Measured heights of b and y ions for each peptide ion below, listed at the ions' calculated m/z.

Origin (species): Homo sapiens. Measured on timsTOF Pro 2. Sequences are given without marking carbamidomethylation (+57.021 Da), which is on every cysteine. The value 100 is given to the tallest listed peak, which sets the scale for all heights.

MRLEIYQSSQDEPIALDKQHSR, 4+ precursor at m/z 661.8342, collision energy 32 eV
1. mz[530.276]=88 = b4
2. mz[582.828]=98 = y10++
3. mz[643.360]=72 = b5
4. mz[655.363]=96 = y5
5. mz[704.863]=44 = y12++
6. mz[770.390]=20 = y6
7. mz[806.423]=100 = b6
8. mz[855.924]=98 = y15++
9. mz[883.474]=82 = y7

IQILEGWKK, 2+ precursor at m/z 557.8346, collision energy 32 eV
1. mz[242.150]=13 = b2
2. mz[275.208]=24 = y2
3. mz[355.234]=29 = b3
4. mz[461.287]=69 = y3
5. mz[518.309]=100 = y4
6. mz[647.351]=63 = y5
7. mz[654.382]=33 = b6
8. mz[760.435]=72 = y6
9. mz[873.519]=62 = y7
10. mz[1001.578]=72 = y8

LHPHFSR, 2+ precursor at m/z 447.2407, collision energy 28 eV
1. mz[251.150]=28 = b2
2. mz[262.151]=12 = y2
3. mz[409.219]=24 = y3
4. mz[546.278]=21 = y4
5. mz[643.331]=100 = y5

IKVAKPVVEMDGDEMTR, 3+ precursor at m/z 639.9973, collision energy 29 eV
1. mz[242.186]=37 = b2
2. mz[341.255]=30 = b3
3. mz[477.686]=100 = y8++
4. mz[536.250]=51 = y4
5. mz[548.333]=34 = b10++
6. mz[605.847]=87 = b11++
7. mz[634.358]=63 = b12++
8. mz[651.277]=40 = y5
9. mz[708.298]=33 = y6
10. mz[789.369]=16 = y14++
11. mz[823.325]=40 = y7
12. mz[835.576]=17 = b8
13. mz[838.903]=74 = y15++
14. mz[1083.408]=16 = y9
15. mz[1182.477]=51 = y10
16. mz[1378.598]=16 = y12

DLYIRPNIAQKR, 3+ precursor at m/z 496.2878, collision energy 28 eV
1. mz[229.118]=21 = b2
2. mz[365.222]=34 = y6++
3. mz[413.748]=11 = y7++
4. mz[431.272]=9 = y3
5. mz[491.799]=28 = y8++
6. mz[502.310]=11 = y4
7. mz[548.341]=36 = y9++
8. mz[615.394]=30 = y5
9. mz[629.873]=100 = y10++
10. mz[661.367]=9 = b5
11. mz[729.437]=25 = y6
12. mz[826.489]=17 = y7
13. mz[872.462]=4 = b7

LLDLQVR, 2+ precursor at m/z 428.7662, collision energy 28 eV
1. mz[342.202]=29 = b3
2. mz[402.246]=46 = y3
3. mz[515.330]=100 = y4
4. mz[630.357]=62 = y5
5. mz[743.441]=49 = y6

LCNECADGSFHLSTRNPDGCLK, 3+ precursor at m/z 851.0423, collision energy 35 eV
1. mz[274.122]=96 = b2
2. mz[477.249]=14 = y4
3. mz[480.240]=51 = y8++
4. mz[517.208]=19 = b4
5. mz[574.280]=36 = y10++
6. mz[630.822]=15 = y11++
7. mz[689.329]=67 = y6
8. mz[699.351]=71 = y12++
9. mz[748.275]=36 = b6
10. mz[772.886]=71 = y13++
11. mz[844.912]=64 = y15++
12. mz[863.302]=28 = b7
13. mz[902.426]=97 = y16++
14. mz[937.944]=28 = y17++
15. mz[1017.960]=88 = y18++
16. mz[1037.939]=53 = b18++
17. mz[1082.481]=32 = y19++
18. mz[1139.502]=100 = y20++
19. mz[1397.695]=71 = y12

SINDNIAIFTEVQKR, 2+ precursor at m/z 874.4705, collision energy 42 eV
1. mz[315.166]=34 = b3
2. mz[430.193]=42 = b4
3. mz[431.272]=8 = y3
4. mz[530.341]=37 = y4
5. mz[544.236]=99 = b5
6. mz[657.320]=49 = b6
7. mz[659.383]=29 = y5
8. mz[728.357]=19 = b7
9. mz[760.431]=37 = y6
10. mz[841.441]=19 = b8
11. mz[907.500]=100 = y7
12. mz[988.510]=10 = b9
13. mz[1020.584]=76 = y8
14. mz[1091.621]=80 = y9
15. mz[1204.705]=16 = y10
16. mz[1318.748]=14 = y11
17. mz[1433.775]=24 = y12
18. mz[1547.818]=21 = y13

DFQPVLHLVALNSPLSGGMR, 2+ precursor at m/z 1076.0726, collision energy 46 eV
1. mz[420.202]=100 = y4
2. mz[488.214]=56 = b4
3. mz[837.425]=43 = b7
4. mz[918.446]=20 = y9
5. mz[950.509]=20 = b8
6. mz[1049.578]=44 = b9
7. mz[1102.567]=43 = y11
8. mz[1201.636]=20 = y12
9. mz[1314.720]=67 = y13
10. mz[1451.779]=22 = y14

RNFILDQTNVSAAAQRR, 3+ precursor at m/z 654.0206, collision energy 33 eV
1. mz[380.211]=48 = b6++
2. mz[418.220]=63 = b3
3. mz[429.749]=27 = y8++
4. mz[444.240]=25 = b7++
5. mz[486.770]=94 = y9++
6. mz[530.316]=24 = y4
7. mz[531.304]=43 = b4
8. mz[537.294]=90 = y10++
9. mz[551.786]=48 = b9++
10. mz[601.320]=66 = b10++
11. mz[601.323]=65 = y11++
12. mz[644.388]=52 = b5
13. mz[672.390]=11 = y6
14. mz[715.379]=65 = y13++
15. mz[759.415]=100 = b6
16. mz[759.422]=61 = y7
17. mz[845.455]=29 = y15++
18. mz[858.490]=13 = y8
19. mz[887.473]=13 = b7
20. mz[902.477]=61 = y16++
21. mz[1073.581]=12 = y10
22. mz[1102.564]=25 = b9

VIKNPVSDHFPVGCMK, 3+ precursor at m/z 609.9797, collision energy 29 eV
1. mz[341.255]=41 = b3
2. mz[346.167]=37 = y6++
3. mz[419.701]=62 = y7++
4. mz[455.298]=44 = b4
5. mz[488.231]=31 = y8++
6. mz[495.205]=100 = y4
7. mz[495.772]=33 = b9++
8. mz[545.744]=28 = y9++
9. mz[552.350]=40 = b5
10. mz[569.306]=67 = b10++
11. mz[594.274]=33 = y5
12. mz[638.794]=55 = y11++
13. mz[651.419]=39 = b6
14. mz[687.321]=89 = y12++
15. mz[691.327]=94 = y6
16. mz[744.342]=48 = y13++
17. mz[808.390]=28 = y14++
18. mz[838.395]=26 = y7
19. mz[853.478]=66 = b8
20. mz[975.454]=13 = y8
21. mz[990.537]=14 = b9
22. mz[1090.481]=44 = y9
23. mz[1177.513]=25 = y10
24. mz[1373.634]=33 = y12
25. mz[1487.677]=24 = y13

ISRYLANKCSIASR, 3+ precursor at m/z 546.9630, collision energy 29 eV
1. mz[333.188]=44 = y3
2. mz[357.224]=7 = b3
3. mz[411.219]=31 = y7++
4. mz[446.272]=68 = y4
5. mz[473.777]=9 = b8++
6. mz[520.288]=33 = b4
7. mz[533.304]=100 = y5
8. mz[553.792]=75 = b9++
9. mz[560.301]=24 = y10++
10. mz[597.308]=18 = b10++
11. mz[633.372]=39 = b5
12. mz[693.335]=68 = y6
13. mz[704.409]=15 = b6
14. mz[763.399]=34 = y13++
15. mz[818.452]=61 = b7
16. mz[821.430]=26 = y7
17. mz[935.473]=20 = y8
18. mz[946.547]=19 = b8

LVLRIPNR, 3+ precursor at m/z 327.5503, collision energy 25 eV
1. mz[326.244]=90 = b3
2. mz[384.746]=42 = y6++
3. mz[386.215]=100 = y3
4. mz[434.280]=59 = y7++
5. mz[482.345]=19 = b4
6. mz[499.299]=71 = y4